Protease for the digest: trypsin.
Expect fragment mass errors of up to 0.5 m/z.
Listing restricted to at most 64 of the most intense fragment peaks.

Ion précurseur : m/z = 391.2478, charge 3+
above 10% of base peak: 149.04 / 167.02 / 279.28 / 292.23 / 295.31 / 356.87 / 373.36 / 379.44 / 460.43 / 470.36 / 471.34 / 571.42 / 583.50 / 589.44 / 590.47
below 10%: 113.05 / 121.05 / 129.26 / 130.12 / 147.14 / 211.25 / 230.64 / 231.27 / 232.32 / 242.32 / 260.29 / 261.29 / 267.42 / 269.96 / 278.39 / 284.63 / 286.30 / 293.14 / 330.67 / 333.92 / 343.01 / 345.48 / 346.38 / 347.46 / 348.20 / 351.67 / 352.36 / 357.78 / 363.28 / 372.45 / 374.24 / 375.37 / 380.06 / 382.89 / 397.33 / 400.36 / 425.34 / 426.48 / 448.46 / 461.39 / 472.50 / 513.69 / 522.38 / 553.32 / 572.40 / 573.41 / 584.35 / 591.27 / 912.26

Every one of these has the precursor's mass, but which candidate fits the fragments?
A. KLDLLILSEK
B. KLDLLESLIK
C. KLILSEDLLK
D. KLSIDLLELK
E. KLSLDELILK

Answer: B
Totals of matched b and y ions: 13 for A, 18 for B, 12 for C, 8 for D and 10 for E.

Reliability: 0.99
Peaks accounted for: 147.14 [y1] | 260.29 [y2] | 373.36 [y3] | 460.43 [y4] | 589.44 [y5] | 295.31 [y5(2+)] | 522.38 [y9(2+)] | 470.36 [b4] | 583.50 [b5] | 292.23 [b5(2+)] | 356.87 [b6(2+)] | 130.12 [y1-17] | 461.39 [y4 M+1] | 471.34 [b4 M+1] | 584.35 [b5 M+1] | 590.47 [y5 M+1]